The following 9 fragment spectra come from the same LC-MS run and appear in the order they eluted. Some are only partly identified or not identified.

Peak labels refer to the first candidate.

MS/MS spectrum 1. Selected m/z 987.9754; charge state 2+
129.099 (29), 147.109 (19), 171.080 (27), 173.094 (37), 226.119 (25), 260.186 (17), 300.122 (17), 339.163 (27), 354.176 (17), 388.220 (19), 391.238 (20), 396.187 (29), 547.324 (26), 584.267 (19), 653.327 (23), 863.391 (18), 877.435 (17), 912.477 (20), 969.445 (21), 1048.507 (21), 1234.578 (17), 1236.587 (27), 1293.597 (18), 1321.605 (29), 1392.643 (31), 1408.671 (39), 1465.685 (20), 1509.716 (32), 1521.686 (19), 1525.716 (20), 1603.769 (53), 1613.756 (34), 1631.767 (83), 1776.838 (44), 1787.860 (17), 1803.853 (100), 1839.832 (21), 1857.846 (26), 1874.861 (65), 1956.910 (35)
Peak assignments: 391.24: y3+, 547.32: y5+, 1234.58: y11+, 1321.61: y12+, 1392.64: y13+, 1521.69: y14+, 1874.86: y17+, 653.33: b6+, 1857.85: y17-NH3+, 354.18: int(PQQ)
Proposed sequence: VPQQEASNQDQSDGVMIK isolated at M+1
Assignment confidence: 0.90
Chemical formula: C80H132N24O32S | Measured neutral mass: 1973.936 Da (M+1 peak)

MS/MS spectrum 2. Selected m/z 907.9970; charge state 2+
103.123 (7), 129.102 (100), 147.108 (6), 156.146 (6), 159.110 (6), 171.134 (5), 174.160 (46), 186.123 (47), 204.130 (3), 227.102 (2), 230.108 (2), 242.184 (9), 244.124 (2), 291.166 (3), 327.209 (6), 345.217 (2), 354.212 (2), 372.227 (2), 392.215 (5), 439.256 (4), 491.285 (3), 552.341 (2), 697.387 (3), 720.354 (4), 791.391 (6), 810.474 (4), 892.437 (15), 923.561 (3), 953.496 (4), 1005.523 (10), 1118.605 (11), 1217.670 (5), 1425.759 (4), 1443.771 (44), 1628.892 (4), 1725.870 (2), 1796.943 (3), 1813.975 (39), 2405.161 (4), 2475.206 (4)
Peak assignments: 291.17: y3+, 392.22: y4+, 491.29: y5+, 720.35: y7+, 791.39: y8+, 892.44: y9+, 1005.52: y10+, 1118.61: y11+, 1217.67: y12+, 1443.77: y14+, 1628.89: y16+, 372.23: b4+, 697.39: b7+, 810.47: b8+, 923.56: b9+, 129.10: y1-H2O+, 186.12: y2-H2O+, 1425.76: y14-H2O+, 354.21: b4-H2O+, 439.26: int(PEVL), 552.34: int(PEVLI)
Proposed sequence: SVGKPEVLITANDVTSGK
Assignment confidence: 0.99
Chemical formula: C78H135N21O28 | Measured neutral mass: 1813.979 Da

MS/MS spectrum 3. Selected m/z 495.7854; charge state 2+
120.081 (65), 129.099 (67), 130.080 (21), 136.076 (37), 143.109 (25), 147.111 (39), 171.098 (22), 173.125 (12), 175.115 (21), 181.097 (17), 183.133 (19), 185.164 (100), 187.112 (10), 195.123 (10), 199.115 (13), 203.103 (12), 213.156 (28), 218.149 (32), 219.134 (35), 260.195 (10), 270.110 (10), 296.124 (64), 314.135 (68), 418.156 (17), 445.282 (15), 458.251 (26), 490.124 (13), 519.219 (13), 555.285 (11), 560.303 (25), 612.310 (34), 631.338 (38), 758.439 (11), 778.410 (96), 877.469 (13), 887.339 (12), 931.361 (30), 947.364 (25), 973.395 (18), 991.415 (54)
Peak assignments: 147.11: y1+, 260.20: y2+, 445.28: y4+, 560.30: y5+, 631.34: y6+, 778.41: y7+, 877.47: y8+, 213.16: b2+, 185.16: a2+, 120.08: imm. F
Proposed sequence: LVFADANIK
Assignment confidence: 0.98
Chemical formula: C46H75N11O13 | Measured neutral mass: 989.556 Da

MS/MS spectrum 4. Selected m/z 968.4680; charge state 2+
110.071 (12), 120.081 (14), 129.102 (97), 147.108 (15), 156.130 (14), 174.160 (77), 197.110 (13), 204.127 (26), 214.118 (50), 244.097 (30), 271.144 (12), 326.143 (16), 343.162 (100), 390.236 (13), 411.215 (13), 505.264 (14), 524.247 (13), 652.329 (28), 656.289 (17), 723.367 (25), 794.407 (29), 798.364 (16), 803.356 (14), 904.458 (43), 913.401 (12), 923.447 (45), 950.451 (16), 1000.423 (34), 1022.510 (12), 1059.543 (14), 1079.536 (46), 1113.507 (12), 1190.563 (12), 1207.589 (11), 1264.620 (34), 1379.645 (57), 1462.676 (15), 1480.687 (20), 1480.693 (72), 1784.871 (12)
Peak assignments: 390.24: y4+, 505.26: y5+, 652.33: y6+, 723.37: y7+, 794.41: y8+, 923.45: y9+, 1022.51: y10+, 1079.54: y11+, 1207.59: y12+, 1264.62: y13+, 1379.65: y14+, 1480.69: y15+, 214.12: b2+, 343.16: b3+, 129.10: y1-H2O+, 1190.56: y12-NH3+, 1462.68: y15-H2O+, 120.08: imm. F
Proposed sequence: VNEITN[Deamidated]GQGVEAAFDSVGK
Assignment confidence: 0.90
Chemical formula: C82H130N22O32 | Measured neutral mass: 1934.921 Da

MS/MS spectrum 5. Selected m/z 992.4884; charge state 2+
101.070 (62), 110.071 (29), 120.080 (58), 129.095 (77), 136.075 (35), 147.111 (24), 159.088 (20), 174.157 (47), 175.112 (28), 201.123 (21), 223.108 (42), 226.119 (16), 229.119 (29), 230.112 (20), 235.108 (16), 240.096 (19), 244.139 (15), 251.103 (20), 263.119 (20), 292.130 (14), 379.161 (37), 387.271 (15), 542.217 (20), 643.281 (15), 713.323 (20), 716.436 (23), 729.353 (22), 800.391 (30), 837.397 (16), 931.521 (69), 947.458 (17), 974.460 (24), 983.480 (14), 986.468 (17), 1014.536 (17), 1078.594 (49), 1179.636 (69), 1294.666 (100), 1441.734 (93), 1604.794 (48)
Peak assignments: 387.27: y3+, 716.44: y6+, 931.52: y8+, 1078.59: y9+, 1179.64: y10+, 1294.67: y11+, 1441.73: y12+, 1604.79: y13+, 251.10: b2+, 379.16: b3+, 223.11: a2+, 201.12: int(SI), 235.11: int(FS), 292.13: int(YQ), 101.07: imm. Q, 120.08: imm. F, 136.08: imm. Y
Proposed sequence: SYQYFDTFSQESILVR isolated at M+1
Assignment confidence: 0.90
Chemical formula: C91H131N21O29 | Measured neutral mass: 1982.962 Da (M+1 peak)

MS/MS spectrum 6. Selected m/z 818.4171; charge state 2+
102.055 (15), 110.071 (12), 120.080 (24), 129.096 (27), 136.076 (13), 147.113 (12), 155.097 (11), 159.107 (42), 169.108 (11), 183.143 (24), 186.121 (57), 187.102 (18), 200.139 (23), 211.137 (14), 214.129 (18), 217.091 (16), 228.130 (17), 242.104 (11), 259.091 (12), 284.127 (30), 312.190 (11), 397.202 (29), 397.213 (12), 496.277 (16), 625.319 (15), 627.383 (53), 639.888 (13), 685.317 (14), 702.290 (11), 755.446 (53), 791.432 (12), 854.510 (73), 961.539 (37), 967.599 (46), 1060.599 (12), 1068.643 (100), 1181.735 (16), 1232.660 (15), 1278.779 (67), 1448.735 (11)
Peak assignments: 147.11: y1+, 791.43: y7+, 961.54: y9+, 1060.60: y10+, 1232.66: y12+, 1448.74: y14+, 284.13: b3-H2O+
Proposed sequence: SVDTGDVGLMVLDSVK isolated at M+1
Assignment confidence: 0.85
Chemical formula: C69H119N17O26S | Measured neutral mass: 1634.820 Da (M+1 peak)

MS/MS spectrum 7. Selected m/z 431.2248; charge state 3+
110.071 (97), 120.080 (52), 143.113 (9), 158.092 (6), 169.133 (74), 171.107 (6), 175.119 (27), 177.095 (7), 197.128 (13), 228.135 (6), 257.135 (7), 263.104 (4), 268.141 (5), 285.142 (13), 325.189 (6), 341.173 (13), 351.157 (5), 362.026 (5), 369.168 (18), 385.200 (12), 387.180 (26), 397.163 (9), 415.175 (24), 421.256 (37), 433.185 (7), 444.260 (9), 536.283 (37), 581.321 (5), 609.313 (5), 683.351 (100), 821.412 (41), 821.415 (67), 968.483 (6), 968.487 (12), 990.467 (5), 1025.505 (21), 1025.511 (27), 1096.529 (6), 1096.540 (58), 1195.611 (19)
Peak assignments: 175.12: y1+, 421.26: y3+, 536.28: y4+, 683.35: y5+, 197.13: b2+, 325.19: b4+, 609.31: b6+, 158.09: y1-NH3+, 169.13: a2+, 581.32: a6+, 228.14: int(VAG), 263.10: int(FD), 110.07: imm. H, 120.08: imm. F
Proposed sequence: PVAGFHFDFVR
Assignment confidence: 0.99
Chemical formula: C63H86N16O14 | Measured neutral mass: 1290.653 Da

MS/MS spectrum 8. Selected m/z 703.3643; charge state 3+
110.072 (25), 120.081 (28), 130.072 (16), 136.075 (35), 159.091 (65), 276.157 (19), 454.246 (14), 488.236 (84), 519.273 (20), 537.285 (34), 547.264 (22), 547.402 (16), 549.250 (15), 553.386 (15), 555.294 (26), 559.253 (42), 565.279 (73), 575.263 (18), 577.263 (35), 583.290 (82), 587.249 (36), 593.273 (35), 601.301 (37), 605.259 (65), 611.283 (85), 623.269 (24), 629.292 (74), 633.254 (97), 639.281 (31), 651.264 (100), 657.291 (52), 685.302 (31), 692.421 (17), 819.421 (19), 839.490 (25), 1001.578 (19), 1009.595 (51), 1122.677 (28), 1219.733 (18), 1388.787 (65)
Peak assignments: 819.42: y8+, 136.08: imm. Y
Proposed sequence: EYAALQLALENASADVSNVK isolated at M+2
Assignment confidence: 0.45
Measured neutral mass: 2107.071 Da (M+2 peak)

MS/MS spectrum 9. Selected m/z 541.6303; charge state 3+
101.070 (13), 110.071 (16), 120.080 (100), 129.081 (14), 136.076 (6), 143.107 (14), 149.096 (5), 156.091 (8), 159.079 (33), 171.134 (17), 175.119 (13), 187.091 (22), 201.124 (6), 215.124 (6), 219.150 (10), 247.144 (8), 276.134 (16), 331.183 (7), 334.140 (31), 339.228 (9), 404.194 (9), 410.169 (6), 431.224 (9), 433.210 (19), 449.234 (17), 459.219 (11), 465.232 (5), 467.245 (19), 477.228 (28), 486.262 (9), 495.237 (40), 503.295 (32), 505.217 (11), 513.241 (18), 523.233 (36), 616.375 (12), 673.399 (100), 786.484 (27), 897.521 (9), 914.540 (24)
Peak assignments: 175.12: y1+, 503.30: y4+, 616.38: y5+, 673.40: y6+, 786.48: y7+, 914.54: y8+, 334.14: b3+, 433.21: b4+, 486.26: y4-NH3+, 897.52: y8-NH3+, 159.08: a2+, 219.15: int(FV-CO), 247.14: int(FV), 276.13: int(FQ), 404.19: int(FQQ), 101.07: imm. Q, 120.08: imm. F
Proposed sequence: DAFVFQQLGINTIR isolated at M+1
Assignment confidence: 0.99
Chemical formula: C74H116N20O21 | Measured neutral mass: 1621.869 Da (M+1 peak)

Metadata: Protease: trypsin.